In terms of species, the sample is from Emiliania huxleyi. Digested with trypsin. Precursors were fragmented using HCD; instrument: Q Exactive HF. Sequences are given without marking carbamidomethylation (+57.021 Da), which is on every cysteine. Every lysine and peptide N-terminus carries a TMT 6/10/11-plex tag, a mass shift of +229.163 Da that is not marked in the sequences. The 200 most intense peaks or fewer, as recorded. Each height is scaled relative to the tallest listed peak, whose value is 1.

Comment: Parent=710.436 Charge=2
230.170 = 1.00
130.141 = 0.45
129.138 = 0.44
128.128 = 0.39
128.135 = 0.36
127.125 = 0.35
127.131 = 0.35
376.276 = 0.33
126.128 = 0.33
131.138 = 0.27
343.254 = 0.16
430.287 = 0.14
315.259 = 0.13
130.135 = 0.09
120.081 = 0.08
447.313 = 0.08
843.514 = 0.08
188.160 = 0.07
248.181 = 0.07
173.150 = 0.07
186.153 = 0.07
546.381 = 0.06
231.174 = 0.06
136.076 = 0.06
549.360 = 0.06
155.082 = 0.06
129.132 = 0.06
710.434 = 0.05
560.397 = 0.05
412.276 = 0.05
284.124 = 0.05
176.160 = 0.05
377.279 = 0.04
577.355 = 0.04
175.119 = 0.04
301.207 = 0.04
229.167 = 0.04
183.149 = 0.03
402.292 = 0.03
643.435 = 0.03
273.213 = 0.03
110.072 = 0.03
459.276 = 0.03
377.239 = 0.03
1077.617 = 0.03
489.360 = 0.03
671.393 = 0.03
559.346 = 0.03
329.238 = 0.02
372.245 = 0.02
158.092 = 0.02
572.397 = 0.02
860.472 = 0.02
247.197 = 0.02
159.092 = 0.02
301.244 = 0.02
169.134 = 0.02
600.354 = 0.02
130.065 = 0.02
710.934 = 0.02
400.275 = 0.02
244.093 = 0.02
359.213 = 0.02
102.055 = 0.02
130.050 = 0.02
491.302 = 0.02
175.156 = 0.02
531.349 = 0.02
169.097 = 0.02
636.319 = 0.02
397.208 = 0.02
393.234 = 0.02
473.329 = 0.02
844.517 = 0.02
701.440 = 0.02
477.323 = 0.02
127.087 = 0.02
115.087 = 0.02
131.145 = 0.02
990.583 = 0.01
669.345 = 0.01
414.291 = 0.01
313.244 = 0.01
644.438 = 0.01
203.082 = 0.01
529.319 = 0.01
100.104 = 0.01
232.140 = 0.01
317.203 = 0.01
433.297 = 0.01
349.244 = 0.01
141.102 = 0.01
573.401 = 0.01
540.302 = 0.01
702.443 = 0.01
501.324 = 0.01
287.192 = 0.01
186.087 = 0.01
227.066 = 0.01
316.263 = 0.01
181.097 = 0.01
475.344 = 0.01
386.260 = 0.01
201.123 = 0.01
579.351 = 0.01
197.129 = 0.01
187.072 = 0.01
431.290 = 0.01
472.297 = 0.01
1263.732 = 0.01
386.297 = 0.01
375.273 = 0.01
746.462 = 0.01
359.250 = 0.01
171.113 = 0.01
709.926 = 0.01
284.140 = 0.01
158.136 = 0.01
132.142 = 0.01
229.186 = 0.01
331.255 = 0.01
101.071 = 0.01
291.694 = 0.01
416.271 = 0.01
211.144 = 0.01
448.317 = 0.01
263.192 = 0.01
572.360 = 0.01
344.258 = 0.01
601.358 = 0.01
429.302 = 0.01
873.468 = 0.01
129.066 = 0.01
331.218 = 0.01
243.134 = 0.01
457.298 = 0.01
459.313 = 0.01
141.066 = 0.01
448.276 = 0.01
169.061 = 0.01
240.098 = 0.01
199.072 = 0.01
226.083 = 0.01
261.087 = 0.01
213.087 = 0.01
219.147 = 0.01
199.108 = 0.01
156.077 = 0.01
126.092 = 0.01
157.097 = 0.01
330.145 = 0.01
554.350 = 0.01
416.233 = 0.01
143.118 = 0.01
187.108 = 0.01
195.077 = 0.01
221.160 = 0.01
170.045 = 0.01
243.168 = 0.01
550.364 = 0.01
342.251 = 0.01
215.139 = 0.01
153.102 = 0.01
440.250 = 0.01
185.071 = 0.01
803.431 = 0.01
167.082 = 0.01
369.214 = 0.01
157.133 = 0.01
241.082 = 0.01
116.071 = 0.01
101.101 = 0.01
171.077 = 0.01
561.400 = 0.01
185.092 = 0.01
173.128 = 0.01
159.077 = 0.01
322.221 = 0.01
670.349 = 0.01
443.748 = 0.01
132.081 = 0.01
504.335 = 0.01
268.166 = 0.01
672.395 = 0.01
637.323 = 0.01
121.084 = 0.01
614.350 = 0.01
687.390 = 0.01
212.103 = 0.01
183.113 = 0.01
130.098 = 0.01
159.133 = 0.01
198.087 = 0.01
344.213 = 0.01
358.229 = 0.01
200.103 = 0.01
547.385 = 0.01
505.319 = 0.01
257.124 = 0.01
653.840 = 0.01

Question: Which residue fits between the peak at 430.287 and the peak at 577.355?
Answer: Observed difference: 147.068. Matching residue: phenylalanine (F). Residue mass: 147.068.

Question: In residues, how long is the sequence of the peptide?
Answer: The peptide has 9 residues.

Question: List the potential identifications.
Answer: ISFPGELAK
Probability: 99%

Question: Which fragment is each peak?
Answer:
ion	m/z
E immonium	102.055
F immonium	120.081
F immonium isotope	121.084
reporter ion	126.128
reporter ion	127.125
reporter ion	127.131
reporter ion	128.128
reporter ion	128.135
reporter ion	129.132
reporter ion	129.138
reporter ion	130.135
reporter ion	130.141
reporter ion	131.138
reporter ion	131.145
reporter ion isotope	132.142
tag ion	230.170
tag ion isotope	231.174
internal-PGE	284.124
a1	315.259
a1 isotope	316.263
b1	343.254
b1 isotope	344.258
y1-NH3	359.250
y1	376.276
y1 isotope	377.279
internal-PGEL	397.208
a2	402.292
b2-H2O	412.276
y2-H2O	429.302
b2	430.287
b2 isotope	431.290
y2	447.313
y2 isotope	448.317
a3	549.360
a3 isotope	550.364
b3-H2O	559.346
y3	560.397
y3 isotope	561.400
b3	577.355
prec^2	710.434
prec^2 isotope	710.934
y5	746.462
y6	843.514
y6 isotope	844.517
b6	860.472
y7	990.583
y8	1077.617

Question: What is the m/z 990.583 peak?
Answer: m/z 990.583 is labelled y7, which refers to the last 7 residues (FPGELAK), charge 1+.